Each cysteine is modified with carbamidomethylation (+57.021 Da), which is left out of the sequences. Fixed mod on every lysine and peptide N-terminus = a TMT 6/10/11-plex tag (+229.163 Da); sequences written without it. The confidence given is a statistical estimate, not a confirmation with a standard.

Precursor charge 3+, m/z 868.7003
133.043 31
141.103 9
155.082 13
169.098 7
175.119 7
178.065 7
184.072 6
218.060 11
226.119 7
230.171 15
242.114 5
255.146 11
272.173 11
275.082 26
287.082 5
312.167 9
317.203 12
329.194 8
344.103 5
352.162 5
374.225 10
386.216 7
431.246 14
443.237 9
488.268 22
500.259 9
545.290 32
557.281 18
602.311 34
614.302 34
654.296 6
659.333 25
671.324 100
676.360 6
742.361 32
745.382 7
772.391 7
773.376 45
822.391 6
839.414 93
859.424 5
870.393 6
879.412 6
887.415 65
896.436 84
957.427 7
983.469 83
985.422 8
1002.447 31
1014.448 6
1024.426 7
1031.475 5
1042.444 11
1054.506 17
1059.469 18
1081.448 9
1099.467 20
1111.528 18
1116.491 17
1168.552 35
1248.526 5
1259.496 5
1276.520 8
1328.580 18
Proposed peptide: SGGGGGGNNN[+0.9840]GGCCGGASGPAGGGGGGGPR
Assignment confidence: almost certain
Alternative assignments: none
Chemical formula: C94[13C]4H155N38[15N]O41S2
Calculated monoisotopic mass: 2603.0789 Da
Precursor mass error: +0.1 ppm
Intensity explained: 94%
Protein: Protein FAM117B (FAM117B, Q6P1L5)
Protein positions: 57-86
Protein's organism: Homo sapiens
Ions assigned: 133.043 = Imm-C(cam) | 141.103 = internal PA-CO | 155.082 = internal GP | 169.098 = internal PA | 175.119 = y1 | 218.060 = internal GC | 226.119 = internal GPA | 230.171 = tag ion | 242.114 = internal SGP | 255.146 = y2-NH3 | 272.173 = y2 | 275.082 = internal GGC | 312.167 = y3-NH3 | 317.203 = b1 | 329.194 = y3 | 374.225 = b2 | 386.216 = y4 | 431.246 = b3 | 443.237 = y5 | 488.268 = b4 | 500.259 = y6 | 545.290 = b5 | 557.281 = y7 | 602.311 = b6 | 614.302 = y8 | 654.296 = y9-NH3 | 659.333 = b7 | 671.324 = y9 | 742.361 = y10 | 745.382 = a8 | 773.376 = b8 | 822.391 = y11-NH3 | 839.414 = y11 | 859.424 = a9 | 870.393 = b9-NH3 | 879.412 = y12-NH3 | 887.415 = b9 | 896.436 = y12 | 983.469 = y13 | 985.422 = b10-NH3 | 1002.447 = b10 | 1031.475 = a11 | 1042.444 = b11-NH3 | 1054.506 = y14 | 1059.469 = b11 | 1099.467 = b12-NH3 | 1111.528 = y15 | 1116.491 = b12 | 1168.552 = y16 | 1248.526 = a13 | 1259.496 = b13-NH3 | 1276.520 = b13 | 1328.580 = y17

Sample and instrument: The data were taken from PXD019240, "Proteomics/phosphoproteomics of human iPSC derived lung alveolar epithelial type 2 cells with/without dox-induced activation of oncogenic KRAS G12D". Sample species: Homo sapiens. Peptides were generated by digestion with trypsin. Spectra from Q Exactive HF-X. Fragment m/z values are singly charged equivalents where a charge could be assigned, and as recorded otherwise.